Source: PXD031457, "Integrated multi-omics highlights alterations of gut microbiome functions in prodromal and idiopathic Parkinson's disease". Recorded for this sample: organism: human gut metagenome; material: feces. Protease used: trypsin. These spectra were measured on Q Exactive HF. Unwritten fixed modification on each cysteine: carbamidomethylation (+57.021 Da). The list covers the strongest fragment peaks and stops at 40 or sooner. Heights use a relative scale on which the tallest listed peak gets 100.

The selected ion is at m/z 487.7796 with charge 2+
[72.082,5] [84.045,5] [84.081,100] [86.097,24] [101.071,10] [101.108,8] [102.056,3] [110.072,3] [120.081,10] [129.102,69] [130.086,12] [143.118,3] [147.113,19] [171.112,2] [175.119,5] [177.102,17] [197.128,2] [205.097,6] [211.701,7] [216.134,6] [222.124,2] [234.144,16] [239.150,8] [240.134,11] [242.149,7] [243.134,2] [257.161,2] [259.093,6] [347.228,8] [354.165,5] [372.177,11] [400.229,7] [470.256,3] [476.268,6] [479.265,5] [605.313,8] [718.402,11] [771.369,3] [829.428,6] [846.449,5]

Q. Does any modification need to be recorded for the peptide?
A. No modifications to list.

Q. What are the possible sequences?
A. KQIEELSK (99%)

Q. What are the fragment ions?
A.
y1+ 147.113
y2+ 234.144
y3+ 347.228
y4+ 476.268
y5+ 605.313
y6+ 718.402
y7+ 846.449
b2+ 257.161
y1-H2O+ 129.102
y1-NH3+ 130.086
y2-H2O+ 216.134
y7-NH3+ 829.428
b2-H2O+ 239.150
b2-NH3+ 240.134
a1+ 101.108
p-NH3++ 479.265
internal-IEE-H2O 354.165
internal-IEE 372.177
Imm-E-H2O 84.045
Imm-K-NH3 84.081
Imm-L/I 86.097
Imm-Q 101.071
Imm-E 102.056

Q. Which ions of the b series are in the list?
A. b2.

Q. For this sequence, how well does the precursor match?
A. The theoretical value, m/z 487.7795, yields a relative error of +0.2 ppm.